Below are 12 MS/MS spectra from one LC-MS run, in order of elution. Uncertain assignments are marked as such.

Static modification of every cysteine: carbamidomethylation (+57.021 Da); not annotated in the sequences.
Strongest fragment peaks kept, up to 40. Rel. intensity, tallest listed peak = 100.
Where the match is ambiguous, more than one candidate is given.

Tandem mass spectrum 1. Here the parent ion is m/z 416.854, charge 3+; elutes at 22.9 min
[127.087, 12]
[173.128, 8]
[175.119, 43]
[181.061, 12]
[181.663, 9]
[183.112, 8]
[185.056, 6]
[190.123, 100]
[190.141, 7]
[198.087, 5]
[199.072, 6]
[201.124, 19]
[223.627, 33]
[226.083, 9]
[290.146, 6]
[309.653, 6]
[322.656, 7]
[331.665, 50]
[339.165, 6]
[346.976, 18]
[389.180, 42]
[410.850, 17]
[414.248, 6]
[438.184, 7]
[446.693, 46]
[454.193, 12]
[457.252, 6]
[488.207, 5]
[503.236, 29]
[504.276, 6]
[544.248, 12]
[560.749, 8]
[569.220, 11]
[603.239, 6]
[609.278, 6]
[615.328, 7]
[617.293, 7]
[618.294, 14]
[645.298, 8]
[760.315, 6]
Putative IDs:
#1 QDLDDTDRDR (99%)
Fragment assignments:
  175.119 y1
  223.627 y3^2
  226.083 b2-18
  290.146 y2
  322.656 y5-18^2
  331.665 y5^2
  339.165 b3-18
  389.180 y6^2
  410.850 precursor-18^3
  438.184 y7-17^2
  446.693 y7^2
  454.193 b4-18
  488.207 internal-DTDR
  503.236 y8^2
  544.248 y4-17
  560.749 y9^2
  569.220 b5-18
  645.298 y5-17
  760.315 y6-17

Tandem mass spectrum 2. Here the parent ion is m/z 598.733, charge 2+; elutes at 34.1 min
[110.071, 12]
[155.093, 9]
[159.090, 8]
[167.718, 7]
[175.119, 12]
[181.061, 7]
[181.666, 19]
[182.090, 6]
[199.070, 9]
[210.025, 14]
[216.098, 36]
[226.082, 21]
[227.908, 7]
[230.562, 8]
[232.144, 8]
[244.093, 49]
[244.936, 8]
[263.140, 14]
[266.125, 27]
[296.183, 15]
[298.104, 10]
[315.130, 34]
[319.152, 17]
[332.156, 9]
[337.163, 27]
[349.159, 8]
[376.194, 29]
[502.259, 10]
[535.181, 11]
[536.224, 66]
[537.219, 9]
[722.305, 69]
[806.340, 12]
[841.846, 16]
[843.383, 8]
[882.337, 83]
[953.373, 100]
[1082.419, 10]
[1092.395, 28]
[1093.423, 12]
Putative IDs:
#1 NEACWCGSGR (99%)
Fragment assignments:
  159.090 W immonium
  175.119 y1
  216.098 a2
  226.082 b2-18
  232.144 y2
  244.093 b2
  298.104 b3-17
  315.130 b3
  376.194 y4
  536.224 y5
  722.305 y6
  882.337 y7
  953.373 y8
  1082.419 y9

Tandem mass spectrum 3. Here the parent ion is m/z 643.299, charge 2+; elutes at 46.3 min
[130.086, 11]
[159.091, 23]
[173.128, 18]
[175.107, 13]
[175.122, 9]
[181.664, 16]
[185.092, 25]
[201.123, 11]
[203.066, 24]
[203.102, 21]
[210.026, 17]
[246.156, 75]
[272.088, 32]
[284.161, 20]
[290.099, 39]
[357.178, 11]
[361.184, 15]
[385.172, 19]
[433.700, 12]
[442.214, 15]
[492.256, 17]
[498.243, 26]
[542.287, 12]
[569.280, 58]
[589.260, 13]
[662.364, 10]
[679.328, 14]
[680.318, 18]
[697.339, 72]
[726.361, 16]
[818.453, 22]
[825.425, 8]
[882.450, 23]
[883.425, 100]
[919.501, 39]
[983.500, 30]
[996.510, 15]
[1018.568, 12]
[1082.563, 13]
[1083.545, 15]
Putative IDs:
#1 SDSLWQAHDAR (99%)
Fragment assignments:
  159.091 W immonium
  173.128 internal-SL-28
  175.122 y1
  201.123 internal-SL
  203.066 b2
  246.156 y2
  272.088 b3-18
  290.099 b3
  361.184 y3
  385.172 b4-18
  433.700 y7-17^2
  442.214 y7^2
  498.243 y4
  569.280 y5
  589.260 b5
  679.328 y6-18
  680.318 y6-17
  697.339 y6
  883.425 y7
  996.510 y8
  1083.545 y9

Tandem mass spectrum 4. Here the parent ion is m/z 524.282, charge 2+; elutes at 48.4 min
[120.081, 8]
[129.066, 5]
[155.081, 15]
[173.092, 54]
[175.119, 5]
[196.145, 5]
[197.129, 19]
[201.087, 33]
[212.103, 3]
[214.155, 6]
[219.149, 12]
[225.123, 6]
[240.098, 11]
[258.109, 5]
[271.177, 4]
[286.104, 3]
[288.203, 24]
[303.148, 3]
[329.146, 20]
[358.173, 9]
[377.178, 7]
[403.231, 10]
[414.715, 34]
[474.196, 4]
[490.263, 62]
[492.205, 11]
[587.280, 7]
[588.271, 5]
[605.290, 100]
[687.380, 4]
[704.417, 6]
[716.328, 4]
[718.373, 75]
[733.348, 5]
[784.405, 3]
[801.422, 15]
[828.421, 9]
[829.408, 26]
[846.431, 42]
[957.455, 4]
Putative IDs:
#1 FVNGTSGPLR (90%)
Fragment assignments:
  120.081 F immonium
  175.119 y1
  219.149 a2
  271.177 y2-17
  288.203 y2
  588.271 b6-18
  687.380 y7
  784.405 y8-17
  801.422 y8

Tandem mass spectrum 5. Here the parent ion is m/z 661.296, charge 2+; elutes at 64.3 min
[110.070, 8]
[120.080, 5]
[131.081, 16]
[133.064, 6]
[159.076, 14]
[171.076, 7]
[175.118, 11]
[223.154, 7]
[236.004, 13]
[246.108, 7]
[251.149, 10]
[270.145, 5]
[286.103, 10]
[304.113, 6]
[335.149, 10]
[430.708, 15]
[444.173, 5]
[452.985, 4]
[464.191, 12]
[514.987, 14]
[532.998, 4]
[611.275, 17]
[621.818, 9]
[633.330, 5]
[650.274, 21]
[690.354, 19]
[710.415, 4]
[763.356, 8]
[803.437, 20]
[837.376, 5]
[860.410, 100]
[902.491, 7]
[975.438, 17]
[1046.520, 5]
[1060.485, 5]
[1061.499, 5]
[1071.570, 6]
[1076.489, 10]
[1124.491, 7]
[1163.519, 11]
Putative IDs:
#1 SASTDPLWECR (99%)
Fragment assignments:
  131.081 a2
  159.076 b2
  175.118 y1
  246.108 b3
  286.103 internal-STD-18
  304.113 internal-STD
  335.149 y2
  430.708 y6^2
  444.173 b5-18
  464.191 y3
  650.274 y4
  763.356 y5
  860.410 y6
  975.438 y7
  1076.489 y8
  1163.519 y9

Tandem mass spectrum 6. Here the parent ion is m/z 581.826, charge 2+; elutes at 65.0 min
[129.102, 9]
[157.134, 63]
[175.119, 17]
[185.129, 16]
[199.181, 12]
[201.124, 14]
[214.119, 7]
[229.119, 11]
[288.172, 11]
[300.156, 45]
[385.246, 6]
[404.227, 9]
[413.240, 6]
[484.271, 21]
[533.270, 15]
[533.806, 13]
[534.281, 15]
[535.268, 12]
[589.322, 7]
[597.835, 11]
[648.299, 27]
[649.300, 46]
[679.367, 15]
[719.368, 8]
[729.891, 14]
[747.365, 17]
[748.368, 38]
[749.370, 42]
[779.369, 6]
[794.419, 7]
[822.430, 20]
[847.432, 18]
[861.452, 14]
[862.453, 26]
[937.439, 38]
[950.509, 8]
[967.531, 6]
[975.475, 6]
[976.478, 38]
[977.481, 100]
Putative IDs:
#1 KAGFDGVELVK (60%)
#2 RGRVELGGYR (10%)
#3 something unlisted (30%)
Fragment assignments under the best match:
  129.102 y1-18
  404.227 b4
Looks chimeric with: AIDLVDEAASR (2+, m/z 580.30): y1 175.119, b2 185.129, b3 300.156, b4 413.240, y5 533.270, y6 648.299, y7 747.365, y9 975.475

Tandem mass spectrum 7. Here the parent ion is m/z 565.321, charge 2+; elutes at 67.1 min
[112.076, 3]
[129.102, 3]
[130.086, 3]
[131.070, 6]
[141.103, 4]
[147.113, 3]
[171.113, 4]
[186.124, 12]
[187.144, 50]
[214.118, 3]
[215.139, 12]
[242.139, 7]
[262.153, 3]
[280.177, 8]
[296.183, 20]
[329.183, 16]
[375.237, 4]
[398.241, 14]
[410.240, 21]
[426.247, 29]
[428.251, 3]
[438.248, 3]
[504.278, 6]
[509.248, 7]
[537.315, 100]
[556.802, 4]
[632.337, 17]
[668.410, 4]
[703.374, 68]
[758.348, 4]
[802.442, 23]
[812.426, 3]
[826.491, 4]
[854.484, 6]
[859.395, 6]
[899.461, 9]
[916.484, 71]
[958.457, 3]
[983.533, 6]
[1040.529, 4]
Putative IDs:
#1 RVLLEGWEK (90%)
Fragment assignments:
  129.102 y1-18
  130.086 y1-17
  147.113 y1
  556.802 precursor-17^2
  668.410 b6
  826.491 a7
  854.484 b7
  983.533 b8
Looks chimeric with: TLNVAQELSR (2+, m/z 565.81): b2 215.139, y2 262.153, b3 329.183, y3 375.237, b4 428.251, y4 504.278, y5 632.337, y6 703.374, y7 802.442, y8 916.484

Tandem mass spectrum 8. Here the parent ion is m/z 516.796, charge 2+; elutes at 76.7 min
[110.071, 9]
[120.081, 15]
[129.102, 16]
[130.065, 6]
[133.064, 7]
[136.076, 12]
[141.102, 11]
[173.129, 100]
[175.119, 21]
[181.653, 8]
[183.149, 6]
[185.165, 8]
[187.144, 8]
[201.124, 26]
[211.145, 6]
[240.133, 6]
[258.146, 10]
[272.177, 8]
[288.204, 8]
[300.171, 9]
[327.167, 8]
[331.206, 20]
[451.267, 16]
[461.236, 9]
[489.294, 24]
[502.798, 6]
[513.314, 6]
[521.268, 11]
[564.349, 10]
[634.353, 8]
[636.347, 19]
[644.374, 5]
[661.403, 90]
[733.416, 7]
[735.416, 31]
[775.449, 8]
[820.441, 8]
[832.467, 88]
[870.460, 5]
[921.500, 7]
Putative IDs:
#1 SLGNPLYLR (99%)
Fragment assignments:
  136.076 Y immonium
  173.129 a2
  175.119 y1
  183.149 internal-PL-28
  201.124 b2
  211.145 internal-PL
  240.133 b3-18
  258.146 b3
  288.204 y2
  331.206 y5^2
  451.267 y3
  564.349 y4
  644.374 y5-17
  661.403 y5
  775.449 y6
  832.467 y7

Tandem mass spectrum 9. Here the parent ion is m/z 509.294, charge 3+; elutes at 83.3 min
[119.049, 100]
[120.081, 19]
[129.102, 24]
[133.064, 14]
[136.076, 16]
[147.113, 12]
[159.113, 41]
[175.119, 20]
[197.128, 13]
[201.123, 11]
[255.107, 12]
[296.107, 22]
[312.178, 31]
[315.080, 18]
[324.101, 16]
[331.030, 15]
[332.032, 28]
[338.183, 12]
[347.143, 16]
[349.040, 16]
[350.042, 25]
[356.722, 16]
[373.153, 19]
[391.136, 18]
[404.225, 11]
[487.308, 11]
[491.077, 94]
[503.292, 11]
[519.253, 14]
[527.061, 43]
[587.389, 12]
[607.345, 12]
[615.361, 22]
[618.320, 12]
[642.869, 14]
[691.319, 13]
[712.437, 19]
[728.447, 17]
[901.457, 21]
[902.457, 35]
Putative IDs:
#1 QLADIEKLQVNVR (90%)
Fragment assignments:
  175.119 y1
  487.308 y4
  503.292 precursor-18^3
  607.345 y10^2
  615.361 y5
  642.869 y11^2
  728.447 y6

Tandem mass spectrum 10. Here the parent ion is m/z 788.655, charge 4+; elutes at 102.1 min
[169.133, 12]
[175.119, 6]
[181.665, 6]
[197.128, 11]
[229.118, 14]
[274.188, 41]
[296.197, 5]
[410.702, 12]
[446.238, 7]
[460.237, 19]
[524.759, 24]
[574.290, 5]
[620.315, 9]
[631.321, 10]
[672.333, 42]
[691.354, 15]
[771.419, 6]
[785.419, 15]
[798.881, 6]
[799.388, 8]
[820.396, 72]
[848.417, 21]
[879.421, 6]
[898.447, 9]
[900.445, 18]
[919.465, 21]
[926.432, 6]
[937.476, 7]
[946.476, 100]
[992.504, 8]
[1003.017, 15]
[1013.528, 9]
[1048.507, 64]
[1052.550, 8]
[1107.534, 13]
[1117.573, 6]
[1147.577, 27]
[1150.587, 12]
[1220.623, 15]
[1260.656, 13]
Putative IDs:
#1 RQTSFAEVEVLPVVETTDHIDIPEGDVR (99%)
Fragment assignments:
  169.133 internal-PV-28
  175.119 y1
  197.128 internal-PV
  229.118 internal-EV
  274.188 y2
  296.197 internal-PVV
  410.702 b7^2
  446.238 y4
  460.237 b8^2
  524.759 b9^2
  574.290 b10^2
  620.315 b5
  631.321 y17^3
  672.333 y6
  691.354 b6
  785.419 y7
  798.881 y14^2
  799.388 y14^2 iso1
  820.396 b7
  848.417 y15^2
  900.445 y8
  919.465 b8
  937.476 y17-18^2
  946.476 y17^2
  992.504 b18-18^2
  1003.017 y18^2
  1013.528 y9
  1048.507 b9
  1052.550 y19^2
  1117.573 b20-18^2
  1147.577 b10
  1150.587 y10
  1260.656 b11

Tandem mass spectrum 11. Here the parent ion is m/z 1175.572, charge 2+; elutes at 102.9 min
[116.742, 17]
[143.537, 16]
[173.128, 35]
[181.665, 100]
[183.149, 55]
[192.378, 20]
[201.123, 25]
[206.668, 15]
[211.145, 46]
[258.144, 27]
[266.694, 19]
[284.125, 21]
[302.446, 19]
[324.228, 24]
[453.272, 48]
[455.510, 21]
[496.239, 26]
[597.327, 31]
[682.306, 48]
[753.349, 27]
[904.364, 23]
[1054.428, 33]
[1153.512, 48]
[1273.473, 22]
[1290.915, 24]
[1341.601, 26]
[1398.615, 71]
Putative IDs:
#1 SLGEPIIELGSTVDDAAGEAYDK (90%)
Fragment assignments:
  173.128 a2
  183.149 internal-PI-28
  201.123 b2
  211.145 internal-PI
  258.144 b3
  284.125 internal-GEP
  324.228 internal-PII
  453.272 internal-EPII
  496.239 y4
  597.327 b6
  682.306 y6
  753.349 y7
  1054.428 y10
  1153.512 y11
  1341.601 y13
  1398.615 y14

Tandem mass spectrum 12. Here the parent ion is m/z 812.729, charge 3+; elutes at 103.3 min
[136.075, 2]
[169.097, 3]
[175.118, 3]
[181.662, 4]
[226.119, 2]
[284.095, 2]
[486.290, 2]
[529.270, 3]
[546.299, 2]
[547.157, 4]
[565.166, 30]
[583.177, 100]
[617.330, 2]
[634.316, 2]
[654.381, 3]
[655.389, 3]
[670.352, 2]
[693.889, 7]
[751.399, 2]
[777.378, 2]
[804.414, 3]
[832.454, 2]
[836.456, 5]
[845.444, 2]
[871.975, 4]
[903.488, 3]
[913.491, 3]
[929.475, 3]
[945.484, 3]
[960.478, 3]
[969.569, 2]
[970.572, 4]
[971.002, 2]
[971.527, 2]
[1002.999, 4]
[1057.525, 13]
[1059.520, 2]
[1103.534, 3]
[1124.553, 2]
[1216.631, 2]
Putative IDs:
#1 TSDQDM[+15.9949]AGLDLRDVVGIVSGSER (99%)
Fragment assignments:
  175.118 y1
  634.316 y6
  693.889 y13^2
  751.399 y14^2
  804.414 y8
  836.456 y16^2
  871.975 y17^2
  903.488 y9
  913.491 y18-64^2
  945.484 y18^2
  971.002 y19-64^2
  1002.999 y19^2
  1124.553 y21^2
Looks chimeric with: DGTCVLVIAPAPALPDDLATAAQR (3+, m/z 812.43): y5 546.299, y8 845.444, b9 929.475, y9 960.478, y10 1057.525

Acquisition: The sample is from Mycobacterium tuberculosis H37Rv. Proteins were cut into peptides with trypsin. Mass spectrometer used: Orbitrap Eclipse.